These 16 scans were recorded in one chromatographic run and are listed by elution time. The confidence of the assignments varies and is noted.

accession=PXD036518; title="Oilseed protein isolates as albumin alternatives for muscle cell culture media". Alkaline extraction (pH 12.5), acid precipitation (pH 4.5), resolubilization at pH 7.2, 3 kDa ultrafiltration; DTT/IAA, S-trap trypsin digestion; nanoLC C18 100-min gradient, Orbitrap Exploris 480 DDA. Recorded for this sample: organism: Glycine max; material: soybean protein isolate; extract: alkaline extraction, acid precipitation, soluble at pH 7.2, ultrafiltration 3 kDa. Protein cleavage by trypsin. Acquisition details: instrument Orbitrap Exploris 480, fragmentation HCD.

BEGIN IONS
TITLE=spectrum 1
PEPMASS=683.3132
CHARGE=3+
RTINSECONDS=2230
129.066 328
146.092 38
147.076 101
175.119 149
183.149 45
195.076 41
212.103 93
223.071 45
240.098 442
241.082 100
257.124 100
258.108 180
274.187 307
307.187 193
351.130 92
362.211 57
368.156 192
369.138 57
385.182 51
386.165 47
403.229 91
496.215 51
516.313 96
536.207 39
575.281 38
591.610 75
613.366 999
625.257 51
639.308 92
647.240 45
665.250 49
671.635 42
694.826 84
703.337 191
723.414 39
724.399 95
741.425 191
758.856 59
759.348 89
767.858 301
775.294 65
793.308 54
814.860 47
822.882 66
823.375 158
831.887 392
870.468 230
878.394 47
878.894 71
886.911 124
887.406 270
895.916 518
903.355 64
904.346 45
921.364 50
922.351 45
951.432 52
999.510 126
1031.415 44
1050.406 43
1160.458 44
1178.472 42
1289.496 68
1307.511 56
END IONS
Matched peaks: 175.12 y1 +R | 274.19 y2 +V | 403.23 y3 +E | 516.31 y4 +L | 613.37 y5 +P | 307.19 y5 2+ | 741.43 y6 +Q | 870.47 y7 +E | 999.51 y8 +E | 767.86 y12 2+ | 831.89 y13 2+ +Q | 895.92 y14 2+ +Q | 258.11 b2 +EQ | 386.17 b3 +Q | 665.25 b5 +QE[Cation:Na] | 793.31 b6 +Q | 921.36 b7 +Q | 1178.47 b9 +QE | 1307.51 b10 +E | 723.41 y6-H2O | 724.40 y6-NH3 | 362.21 y6-H2O 2+ | 758.86 y12-H2O 2+ | 759.35 y12-NH3 2+ | 822.88 y13-H2O 2+ | 823.38 y13-NH3 2+ | 886.91 y14-H2O 2+ | 887.41 y14-NH3 2+ | 951.43 y15-NH3 2+ | 240.10 b2-H2O | 241.08 b2-NH3 | 368.16 b3-H2O | 369.14 b3-NH3 | 496.22 b4-H2O | 647.24 b5-H2O | 775.29 b6-H2O | 903.36 b7-H2O | 904.35 b7-NH3 | 1031.42 b8-H2O | 1160.46 b9-H2O | 1289.50 b10-H2O | 257.12 internal QQ | 385.18 internal QQQ | 536.21 internal QQQE[Cation:Na]
Proposed sequence: EQQQEQQQEEQPLEVR with a sodium ion in place of a proton (+21.982 Da) (unlocalised)
Certainty: 90%
Other possibilities: none

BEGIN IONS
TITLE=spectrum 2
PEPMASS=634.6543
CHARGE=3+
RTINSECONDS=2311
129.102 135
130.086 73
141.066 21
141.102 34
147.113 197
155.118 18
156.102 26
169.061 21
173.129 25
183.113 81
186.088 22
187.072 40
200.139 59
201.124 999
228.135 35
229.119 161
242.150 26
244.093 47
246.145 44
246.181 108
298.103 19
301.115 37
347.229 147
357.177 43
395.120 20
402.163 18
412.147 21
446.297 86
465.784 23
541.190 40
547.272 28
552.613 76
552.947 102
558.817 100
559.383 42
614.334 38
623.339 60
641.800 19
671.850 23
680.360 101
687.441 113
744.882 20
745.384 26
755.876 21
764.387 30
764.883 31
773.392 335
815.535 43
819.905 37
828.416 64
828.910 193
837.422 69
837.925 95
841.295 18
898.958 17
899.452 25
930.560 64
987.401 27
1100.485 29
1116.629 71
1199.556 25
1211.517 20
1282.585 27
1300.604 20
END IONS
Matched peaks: 147.11 y1 +K | 246.18 y2 +V | 347.23 y3 +T | 446.30 y4 +V | 559.38 y5 +I | 687.44 y7 +GA | 815.54 y8 +K | 930.56 y9 +D | 465.78 y9 2+ | 1116.63 y11 +GE | 558.82 y11 2+ | 623.34 y12 2+ +E | 680.36 y13 2+ +N | 744.88 y14 2+ +E | 773.39 y15 2+ +G | 837.42 y16 2+ +Q | 229.12 b2 +N[Deamidated]L | 357.18 b3 +Q | 129.10 y1-H2O | 130.09 y1-NH3 | 614.33 y12-H2O 2+ | 671.85 y13-NH3 2+ | 764.39 y15-H2O 2+ | 764.88 y15-NH3 2+ | 828.42 y16-H2O 2+ | 828.91 y16-NH3 2+ | 201.12 a2 | 169.06 internal GE-H2O | 186.09 internal QG | 187.07 internal GE | 242.15 internal LQ | 244.09 internal EN | 301.12 internal GEN | 745.38 y14 2+ iso1 | 837.93 y16 2+ iso1
Proposed sequence: N[Deamidated]LQGENEGEDKGAIVTVK
Certainty: 98%
Other possibilities: none
Cleavages seen: 14 of 17
Taxon: Glycine max

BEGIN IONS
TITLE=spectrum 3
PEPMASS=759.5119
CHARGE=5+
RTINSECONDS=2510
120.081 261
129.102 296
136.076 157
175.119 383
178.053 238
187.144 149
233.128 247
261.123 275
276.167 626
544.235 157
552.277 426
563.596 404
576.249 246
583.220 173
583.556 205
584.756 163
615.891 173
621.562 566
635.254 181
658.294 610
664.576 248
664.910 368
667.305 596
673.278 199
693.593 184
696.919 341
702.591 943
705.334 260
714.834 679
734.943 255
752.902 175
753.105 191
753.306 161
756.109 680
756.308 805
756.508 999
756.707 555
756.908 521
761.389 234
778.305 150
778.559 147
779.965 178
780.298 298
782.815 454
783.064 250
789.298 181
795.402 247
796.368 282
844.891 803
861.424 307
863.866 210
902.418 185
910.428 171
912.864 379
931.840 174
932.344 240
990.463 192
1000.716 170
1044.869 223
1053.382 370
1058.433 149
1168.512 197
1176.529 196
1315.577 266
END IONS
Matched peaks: none
Proposed sequence: none found

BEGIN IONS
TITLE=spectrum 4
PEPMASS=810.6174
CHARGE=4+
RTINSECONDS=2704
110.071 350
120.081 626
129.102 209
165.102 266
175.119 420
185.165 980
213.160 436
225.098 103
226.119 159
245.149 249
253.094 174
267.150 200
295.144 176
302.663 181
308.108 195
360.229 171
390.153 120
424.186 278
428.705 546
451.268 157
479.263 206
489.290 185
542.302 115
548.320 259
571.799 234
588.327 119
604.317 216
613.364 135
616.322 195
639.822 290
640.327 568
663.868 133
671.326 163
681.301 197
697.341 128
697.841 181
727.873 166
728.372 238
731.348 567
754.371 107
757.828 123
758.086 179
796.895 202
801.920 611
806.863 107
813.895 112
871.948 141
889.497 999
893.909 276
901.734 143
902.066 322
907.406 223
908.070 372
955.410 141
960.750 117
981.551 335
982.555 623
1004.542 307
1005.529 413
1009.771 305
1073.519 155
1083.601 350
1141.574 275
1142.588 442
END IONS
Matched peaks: 175.12 y1 +R | 489.29 y4 +GTR | 245.15 y4 2+ | 604.32 y5 +D | 302.66 y5 2+ | 428.71 y7 2+ +HD | 671.33 y12 2+ | 727.87 y13 2+ +I | 813.90 y15 2+ +GD | 893.91 y16 2+ +C[Carbamidomethyl] | 907.41 y24 3+ | 960.75 y25 3+ +C[Carbamidomethyl] | 1009.77 y26 3+ +F | 213.16 b2 +LV | 360.23 b3 +F | 1073.52 b9 | 185.17 a2 | 110.07 immonium H | 120.08 immonium F | 728.37 y13 2+ iso1
Proposed sequence: LVFC[Carbamidomethyl]PQQAEDDKC[Carbamidomethyl]GDIGISIDHDDGTRR and a sodium ion in place of a proton (+21.982 Da), position not fixed by the fragments
Certainty: 40%
Other possibilities: none

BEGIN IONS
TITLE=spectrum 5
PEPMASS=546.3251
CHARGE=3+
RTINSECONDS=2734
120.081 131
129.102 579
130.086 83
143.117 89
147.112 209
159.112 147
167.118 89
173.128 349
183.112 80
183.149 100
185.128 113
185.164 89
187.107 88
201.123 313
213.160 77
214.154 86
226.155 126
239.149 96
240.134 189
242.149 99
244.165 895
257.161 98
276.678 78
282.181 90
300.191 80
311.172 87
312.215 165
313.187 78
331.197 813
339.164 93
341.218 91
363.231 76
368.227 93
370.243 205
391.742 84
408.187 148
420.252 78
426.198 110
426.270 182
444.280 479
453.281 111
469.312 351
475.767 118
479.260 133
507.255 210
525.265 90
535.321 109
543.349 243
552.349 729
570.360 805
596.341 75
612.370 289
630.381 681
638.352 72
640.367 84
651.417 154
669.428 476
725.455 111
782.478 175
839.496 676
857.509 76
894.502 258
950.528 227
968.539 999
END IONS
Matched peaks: none
Proposed sequence: unassigned

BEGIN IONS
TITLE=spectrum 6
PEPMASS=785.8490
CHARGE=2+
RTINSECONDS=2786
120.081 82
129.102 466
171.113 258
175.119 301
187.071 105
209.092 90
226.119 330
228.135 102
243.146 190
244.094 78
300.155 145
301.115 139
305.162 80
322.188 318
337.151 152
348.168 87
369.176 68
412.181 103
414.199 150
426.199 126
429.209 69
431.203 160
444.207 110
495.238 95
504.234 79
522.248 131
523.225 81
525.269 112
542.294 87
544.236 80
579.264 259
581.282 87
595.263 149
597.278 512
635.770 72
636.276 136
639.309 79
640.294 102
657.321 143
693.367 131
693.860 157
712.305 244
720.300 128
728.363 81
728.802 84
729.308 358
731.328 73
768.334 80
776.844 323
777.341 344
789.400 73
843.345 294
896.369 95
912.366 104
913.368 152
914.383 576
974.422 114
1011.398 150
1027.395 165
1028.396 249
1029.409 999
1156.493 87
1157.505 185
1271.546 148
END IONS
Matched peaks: 175.12 y1 +R | 322.19 y2 +F | 597.28 y4 +GW[Dioxidation] | 712.31 y5 +D | 843.35 y6 +M | 914.38 y7 +A | 1029.41 y8 +D | 1157.51 y9 +K | 1271.55 y10 +N | 636.28 y10 2+ | 729.31 y12 2+ +GE | 171.11 b2 +IG | 300.16 b3 +E | 414.20 b4 +N | 542.29 b5 +K | 657.32 b6 +D | 728.36 b7 +A | 974.42 b9 +MD | 305.16 y2-NH3 | 522.25 y3-H2O | 523.23 y3-NH3 | 579.26 y4-H2O | 896.37 y7-H2O | 1011.40 y8-H2O | 720.30 y12-H2O 2+ | 525.27 b5-NH3 | 639.31 b6-H2O | 640.29 b6-NH3 | 776.84 parent-H2O 2+ | 777.34 parent-NH3 2+ | 187.07 internal GE | 243.15 internal NK | 244.09 internal EN | 301.12 internal GEN | 429.21 internal GENK | 120.08 immonium F
Proposed sequence: IGENKDAMDGW[Dioxidation]FR
Certainty: 90%
Other possibilities: none
Cleavages seen: 11 of 12

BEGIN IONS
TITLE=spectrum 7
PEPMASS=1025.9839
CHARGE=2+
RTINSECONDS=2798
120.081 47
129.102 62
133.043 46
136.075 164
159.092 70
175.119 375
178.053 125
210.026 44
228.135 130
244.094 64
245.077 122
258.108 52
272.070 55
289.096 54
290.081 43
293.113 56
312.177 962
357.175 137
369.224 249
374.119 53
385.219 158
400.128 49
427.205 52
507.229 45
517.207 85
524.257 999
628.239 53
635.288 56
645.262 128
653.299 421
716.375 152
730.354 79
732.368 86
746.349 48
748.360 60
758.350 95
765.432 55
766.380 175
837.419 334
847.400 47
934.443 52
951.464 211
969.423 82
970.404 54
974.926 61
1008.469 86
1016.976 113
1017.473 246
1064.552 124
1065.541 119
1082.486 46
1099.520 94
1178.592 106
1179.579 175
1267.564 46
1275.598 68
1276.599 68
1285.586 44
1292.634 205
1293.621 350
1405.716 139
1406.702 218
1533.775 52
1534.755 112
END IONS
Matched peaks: 175.12 y1 +R | 312.18 y2 +H | 427.21 y3 +D | 524.26 y4 +P | 653.30 y5 +E | 766.38 y6 +L | 837.42 y7 +A | 951.46 y8 +N | 1064.55 y9 +L | 1179.58 y10 +N[Deamidated] | 1293.62 y11 +N | 1406.70 y12 +L | 1534.76 y13 +Q | 228.14 b2 +LN | 357.18 b3 +E | 517.21 b4 +C[Carbamidomethyl] | 645.26 b5 +Q | 758.35 b6 +L | 1285.59 b11 | 507.23 y4-NH3 | 635.29 y5-H2O | 934.44 y8-NH3 | 1275.60 y11-H2O | 1276.60 y11-NH3 | 628.24 b5-NH3 | 1082.49 b9-H2O | 1267.56 b11-H2O | 730.35 a6 | 1016.98 parent-H2O 2+ | 1017.47 parent-NH3 2+ | 244.09 internal NE | 272.07 internal EC[Carbamidomethyl]-H2O | 289.10 internal C[Carbamidomethyl]Q | 290.08 internal EC[Carbamidomethyl] | 133.04 immonium C(cam)
Proposed sequence: LNEC[Carbamidomethyl]QLNN[Deamidated]LNALEPDHR
Certainty: 70%
Other possibilities: LNEC[Carbamidomethyl]QLNNLNALEPDHR via the M+1 peak - 15%; LNEC[Carbamidomethyl]QLN[Deamidated]NLNALEPDHR - 10%
Taxon: Glycine max

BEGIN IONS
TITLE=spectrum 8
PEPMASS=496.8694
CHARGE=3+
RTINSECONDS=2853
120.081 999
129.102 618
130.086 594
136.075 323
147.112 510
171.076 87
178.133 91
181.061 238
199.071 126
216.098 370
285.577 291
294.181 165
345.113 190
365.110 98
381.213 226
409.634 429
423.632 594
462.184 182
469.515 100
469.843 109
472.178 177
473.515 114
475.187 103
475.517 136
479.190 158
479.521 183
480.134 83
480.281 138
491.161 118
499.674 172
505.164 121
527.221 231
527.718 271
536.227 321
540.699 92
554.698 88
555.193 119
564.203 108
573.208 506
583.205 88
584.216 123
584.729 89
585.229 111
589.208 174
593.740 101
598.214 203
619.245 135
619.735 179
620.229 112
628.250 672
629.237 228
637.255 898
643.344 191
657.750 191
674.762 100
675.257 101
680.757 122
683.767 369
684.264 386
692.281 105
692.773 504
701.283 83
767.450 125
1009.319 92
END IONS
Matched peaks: 147.11 y1 +K | 294.18 y2 +F | 381.21 y3 +S | 480.28 y4 +V | 643.34 y5 +Y | 593.74 y9 2+ | 637.26 y10 2+ +S | 701.28 y11 2+ +Q | 216.10 b2 +SQ | 1009.32 b8 | 129.10 y1-H2O | 130.09 y1-NH3 | 584.73 y9-H2O 2+ | 585.23 y9-NH3 2+ | 628.25 y10-H2O 2+ | 692.28 y11-H2O 2+ | 692.77 y11-NH3 2+ | 199.07 b2-NH3 | 120.08 immonium F | 136.08 immonium Y
Proposed sequence: SQSDNFEYVSFK with a calcium ion in place of two protons (+37.947 Da); the site is not settled
Certainty: 90%
Other possibilities: none

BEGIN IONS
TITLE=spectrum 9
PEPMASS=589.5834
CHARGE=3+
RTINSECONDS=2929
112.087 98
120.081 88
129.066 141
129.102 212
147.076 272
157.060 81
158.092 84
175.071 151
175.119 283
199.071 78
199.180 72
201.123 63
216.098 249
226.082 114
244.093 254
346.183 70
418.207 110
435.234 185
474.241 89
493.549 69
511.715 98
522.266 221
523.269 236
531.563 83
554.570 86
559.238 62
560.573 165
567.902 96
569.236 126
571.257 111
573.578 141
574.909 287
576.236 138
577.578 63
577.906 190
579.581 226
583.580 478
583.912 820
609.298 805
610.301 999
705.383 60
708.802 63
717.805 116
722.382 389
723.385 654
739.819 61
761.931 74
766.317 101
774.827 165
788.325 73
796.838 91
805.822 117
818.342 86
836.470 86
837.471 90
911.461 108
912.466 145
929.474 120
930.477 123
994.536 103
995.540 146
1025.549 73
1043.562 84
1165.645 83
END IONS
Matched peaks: 175.12 y1 +R | 346.18 y3 +NG | 474.24 y4 +Q | 739.82 y12 2+ | 493.55 y12 3+ | 796.84 y13 2+ +N | 531.56 y13 3+ | 560.57 y14 3+ +S | 175.07 b2 +SS | 158.09 y1-NH3 | 571.26 y5-NH3 | 788.33 y13-NH3 2+ | 157.06 b2-H2O | 147.08 a2 | 583.58 parent-H2O 3+ | 583.91 parent-NH3 3+ | 112.09 immonium R-NH3 | 120.08 immonium F
Proposed sequence: SSNSFQTLFENQNGR and a calcium ion in place of two protons (+37.947 Da), position not fixed by the fragments
Certainty: 40%
Other possibilities: none

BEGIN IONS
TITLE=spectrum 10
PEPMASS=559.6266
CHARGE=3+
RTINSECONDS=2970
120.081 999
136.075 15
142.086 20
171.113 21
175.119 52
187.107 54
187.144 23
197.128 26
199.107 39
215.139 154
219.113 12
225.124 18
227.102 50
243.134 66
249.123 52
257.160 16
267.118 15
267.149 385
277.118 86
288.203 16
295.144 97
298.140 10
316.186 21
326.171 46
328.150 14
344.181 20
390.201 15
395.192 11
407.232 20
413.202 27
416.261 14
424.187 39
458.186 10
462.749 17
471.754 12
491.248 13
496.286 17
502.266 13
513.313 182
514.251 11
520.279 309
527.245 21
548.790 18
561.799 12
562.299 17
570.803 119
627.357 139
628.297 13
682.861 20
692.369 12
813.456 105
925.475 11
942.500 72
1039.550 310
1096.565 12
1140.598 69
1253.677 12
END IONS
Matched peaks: 175.12 y1 +R | 288.20 y2 +L | 416.26 y3 +Q | 513.31 y4 +P | 257.16 y4 2+ | 627.36 y5 +N | 813.46 y6 +K[Carboxymethyl] | 407.23 y6 2+ | 942.50 y7 +E | 471.75 y7 2+ | 1039.55 y8 +P | 520.28 y8 2+ | 1140.60 y9 +T | 570.80 y9 2+ | 1253.68 y10 +I | 295.14 b2 +FF | 424.19 b3 +E | 496.29 y4-NH3 | 925.48 y7-NH3 | 462.75 y7-H2O 2+ | 561.80 y9-H2O 2+ | 682.86 y11-H2O 2+ | 267.15 a2 | 171.11 internal TP-CO | 187.14 internal IT-CO | 197.13 internal IT-H2O | 199.11 internal TP | 215.14 internal IT | 225.12 internal EI-H2O | 227.10 internal PE | 243.13 internal EI | 249.12 internal FE-CO | 277.12 internal FE | 326.17 internal EIT-H2O | 328.15 internal TPE | 344.18 internal EIT | 390.20 internal FEI | 395.19 internal PEK[Carboxymethyl]-H2O | 413.20 internal PEK[Carboxymethyl] | 491.25 internal FEIT | 514.25 internal TPEK[Carboxymethyl] | 527.25 internal PEK[Carboxymethyl]N | 120.08 immonium F | 562.30 y9-H2O 2+ iso1
Proposed sequence: FFEITPEK[Carboxymethyl]NPQLR
Certainty: 75%
Other possibilities: none

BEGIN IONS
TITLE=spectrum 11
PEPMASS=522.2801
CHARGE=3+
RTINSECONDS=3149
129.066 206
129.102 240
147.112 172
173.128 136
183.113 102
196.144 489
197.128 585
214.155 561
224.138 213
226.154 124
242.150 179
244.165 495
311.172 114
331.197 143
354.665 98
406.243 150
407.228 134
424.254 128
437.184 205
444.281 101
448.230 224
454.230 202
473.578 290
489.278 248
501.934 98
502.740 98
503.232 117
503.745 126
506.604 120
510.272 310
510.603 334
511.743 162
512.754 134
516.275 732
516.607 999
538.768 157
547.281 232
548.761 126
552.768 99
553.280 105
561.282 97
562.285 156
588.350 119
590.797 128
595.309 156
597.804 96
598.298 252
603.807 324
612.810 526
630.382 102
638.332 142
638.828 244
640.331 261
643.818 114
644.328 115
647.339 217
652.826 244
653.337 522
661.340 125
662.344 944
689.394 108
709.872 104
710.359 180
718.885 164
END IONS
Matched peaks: 147.11 y1 +K | 244.17 y2 +P | 331.20 y3 +S | 444.28 y4 +I | 630.38 y6 +SV | 512.75 y10 2+ | 562.29 y11 2+ +V | 612.81 y12 2+ +T | 662.34 y13 2+ +V | 718.89 y14 2+ +I | 242.15 b2 +QI | 129.10 y1-H2O | 226.15 y2-H2O | 503.75 y10-H2O 2+ | 553.28 y11-H2O 2+ | 603.81 y12-H2O 2+ | 653.34 y13-H2O 2+ | 224.14 b2-H2O | 424.25 b4-H2O | 214.16 a2 | 516.28 parent-H2O 3+ | 516.61 parent-NH3 3+
Proposed sequence: QIVTVEGGLSVISPK + a calcium ion in place of two protons (+37.947 Da) (site open)
Certainty: 90%
Other possibilities: none

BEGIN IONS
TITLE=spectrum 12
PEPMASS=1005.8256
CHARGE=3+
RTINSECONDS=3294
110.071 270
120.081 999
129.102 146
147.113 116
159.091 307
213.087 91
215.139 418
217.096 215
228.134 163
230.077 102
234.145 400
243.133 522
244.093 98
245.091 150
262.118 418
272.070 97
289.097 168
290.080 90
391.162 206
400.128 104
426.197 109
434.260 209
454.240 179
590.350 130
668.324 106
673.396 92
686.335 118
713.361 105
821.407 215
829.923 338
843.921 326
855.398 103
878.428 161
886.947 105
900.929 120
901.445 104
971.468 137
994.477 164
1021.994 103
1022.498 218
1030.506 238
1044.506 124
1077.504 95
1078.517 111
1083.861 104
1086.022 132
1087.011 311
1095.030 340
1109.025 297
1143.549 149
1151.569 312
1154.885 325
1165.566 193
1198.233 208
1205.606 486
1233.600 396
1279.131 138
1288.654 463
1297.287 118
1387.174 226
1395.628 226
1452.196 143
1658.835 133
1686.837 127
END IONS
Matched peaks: 673.40 y7 | 1205.61 y11 | 1658.84 y15 | 829.92 y15 2+ | 886.95 y16 2+ +N | 1044.51 y18 2+ +T[Formyl]W | 1109.03 y19 2+ +E | 1165.57 y20 2+ +I | 1279.13 y23 2+ +GGL | 1387.17 y25 2+ +SE | 243.13 b2 +IE | 686.34 b7 | 821.41 y15-NH3 2+ | 878.43 y16-NH3 2+ | 971.47 y17-NH3 2+ | 668.32 b7-H2O | 215.14 a2 | 228.13 internal GGL | 244.09 internal EGG | 289.10 internal C[Carbamidomethyl]AG | 454.24 internal PNNK | 120.08 immonium F | 159.09 immonium W
Proposed sequence: IESEGGLIET[Formyl]WNPNNKPFQC[Carbamidomethyl]AGVALSR
Certainty: 35%
Other possibilities: none

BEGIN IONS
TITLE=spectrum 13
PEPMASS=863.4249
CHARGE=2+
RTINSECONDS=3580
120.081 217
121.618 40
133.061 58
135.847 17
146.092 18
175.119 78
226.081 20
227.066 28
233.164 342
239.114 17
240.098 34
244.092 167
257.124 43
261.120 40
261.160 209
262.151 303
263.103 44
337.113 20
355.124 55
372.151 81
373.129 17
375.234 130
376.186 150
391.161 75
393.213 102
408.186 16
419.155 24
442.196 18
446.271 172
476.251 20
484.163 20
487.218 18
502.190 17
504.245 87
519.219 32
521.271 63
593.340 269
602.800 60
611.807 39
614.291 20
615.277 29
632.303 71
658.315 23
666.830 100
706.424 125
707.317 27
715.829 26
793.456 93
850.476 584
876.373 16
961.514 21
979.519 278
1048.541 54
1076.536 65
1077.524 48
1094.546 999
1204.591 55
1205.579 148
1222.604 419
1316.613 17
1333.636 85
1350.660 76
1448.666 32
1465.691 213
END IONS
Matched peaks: 175.12 y1 +R | 262.15 y2 +S | 375.23 y3 +I | 446.27 y4 +A | 593.34 y5 +F | 706.42 y6 +I | 793.46 y7 +S | 850.48 y8 +G | 979.52 y9 +E | 1094.55 y10 +N[Deamidated] | 1222.60 y11 +Q | 611.81 y11 2+ | 1350.66 y12 +Q | 1465.69 y13 +D | 261.16 b2 +LF | 376.19 b3 +D | 504.25 b4 +Q | 632.30 b5 +Q | 876.37 b7 +N[Deamidated]E | 961.51 y9-H2O | 1076.54 y10-H2O | 1077.52 y10-NH3 | 1204.59 y11-H2O | 1205.58 y11-NH3 | 602.80 y11-H2O 2+ | 1333.64 y12-NH3 | 666.83 y12-H2O 2+ | 1448.67 y13-NH3 | 487.22 b4-NH3 | 614.29 b5-H2O | 615.28 b5-NH3 | 233.16 a2 | 476.25 a4 | 244.09 internal DQ | 257.12 internal QQ | 263.10 internal FD | 372.15 internal DQQ | 391.16 internal FDQ | 519.22 internal FDQQ | 120.08 immonium F
Proposed sequence: LFDQQN[Deamidated]EGSIFAISR
Certainty: 99%
Other possibilities: none
Cleavages seen: 13 of 14
Taxon: Glycine max

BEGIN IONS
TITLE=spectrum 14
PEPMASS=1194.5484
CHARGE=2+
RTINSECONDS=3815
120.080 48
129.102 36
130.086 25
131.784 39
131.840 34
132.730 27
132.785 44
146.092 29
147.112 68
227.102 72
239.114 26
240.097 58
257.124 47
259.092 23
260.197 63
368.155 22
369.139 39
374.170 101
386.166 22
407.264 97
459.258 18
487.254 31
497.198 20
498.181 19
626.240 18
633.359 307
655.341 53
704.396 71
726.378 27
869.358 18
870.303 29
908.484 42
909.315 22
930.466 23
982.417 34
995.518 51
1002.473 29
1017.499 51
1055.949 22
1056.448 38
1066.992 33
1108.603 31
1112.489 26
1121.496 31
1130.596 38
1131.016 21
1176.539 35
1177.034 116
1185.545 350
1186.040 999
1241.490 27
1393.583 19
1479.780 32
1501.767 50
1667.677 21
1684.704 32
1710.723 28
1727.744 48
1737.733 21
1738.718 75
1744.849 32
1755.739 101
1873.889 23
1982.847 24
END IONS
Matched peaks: 147.11 y1 +K | 260.20 y2 +L | 407.26 y3 +F | 633.36 y5 +PE | 704.40 y6 +A | 908.48 y8 +GF | 995.52 y9 +S | 1108.60 y10 +L | 1479.78 y14 | 1744.85 y16 +NE[Cation:Na] | 1873.89 y17 +E | 257.12 b2 +QQ | 386.17 b3 +E | 909.32 b7 | 1393.58 b12 | 1684.70 b15 +SGF | 1755.74 b16 +A | 129.10 y1-H2O | 130.09 y1-NH3 | 239.11 b2-H2O | 240.10 b2-NH3 | 368.16 b3-H2O | 369.14 b3-NH3 | 497.20 b4-H2O | 498.18 b4-NH3 | 626.24 b5-H2O | 1667.68 b15-NH3 | 1737.73 b16-H2O | 1738.72 b16-NH3 | 1727.74 a16 | 1185.55 parent-H2O 2+ | 1186.04 parent-NH3 2+ | 227.10 internal PE | 259.09 internal EE | 374.17 internal PEF | 487.25 internal PEFL | 120.08 immonium F
Proposed sequence: QQEEENEGSNILSGFAPEFLK with a sodium ion in place of a proton (+21.982 Da) (unlocalised)
Certainty: 90%
Other possibilities: none
Taxon: Glycine max

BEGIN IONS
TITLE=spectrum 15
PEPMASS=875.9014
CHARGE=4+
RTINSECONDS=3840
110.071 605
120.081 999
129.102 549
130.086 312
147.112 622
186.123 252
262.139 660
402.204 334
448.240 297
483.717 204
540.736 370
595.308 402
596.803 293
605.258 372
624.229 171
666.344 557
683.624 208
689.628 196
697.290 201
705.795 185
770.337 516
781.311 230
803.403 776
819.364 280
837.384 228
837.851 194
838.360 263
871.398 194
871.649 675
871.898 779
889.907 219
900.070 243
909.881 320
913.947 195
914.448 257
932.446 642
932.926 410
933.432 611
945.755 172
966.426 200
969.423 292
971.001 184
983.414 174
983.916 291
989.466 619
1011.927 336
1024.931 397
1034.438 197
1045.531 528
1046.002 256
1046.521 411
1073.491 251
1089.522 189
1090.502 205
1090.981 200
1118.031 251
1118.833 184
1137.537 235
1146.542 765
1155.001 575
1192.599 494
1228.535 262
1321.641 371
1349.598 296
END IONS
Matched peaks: none
Proposed sequence: unassigned

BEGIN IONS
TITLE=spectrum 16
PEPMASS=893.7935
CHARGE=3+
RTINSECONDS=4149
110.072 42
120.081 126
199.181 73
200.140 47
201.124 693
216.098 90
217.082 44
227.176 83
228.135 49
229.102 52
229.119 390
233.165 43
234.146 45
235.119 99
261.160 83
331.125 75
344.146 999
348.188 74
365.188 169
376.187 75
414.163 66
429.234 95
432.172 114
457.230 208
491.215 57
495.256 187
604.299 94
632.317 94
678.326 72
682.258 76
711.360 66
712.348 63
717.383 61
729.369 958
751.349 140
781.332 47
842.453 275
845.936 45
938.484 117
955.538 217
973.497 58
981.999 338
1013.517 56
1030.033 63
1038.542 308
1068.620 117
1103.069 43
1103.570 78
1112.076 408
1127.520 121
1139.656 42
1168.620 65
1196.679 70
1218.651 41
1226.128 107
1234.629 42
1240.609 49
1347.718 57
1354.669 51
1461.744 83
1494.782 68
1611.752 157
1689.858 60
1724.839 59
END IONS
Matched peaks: none
Proposed sequence: no peptide assigned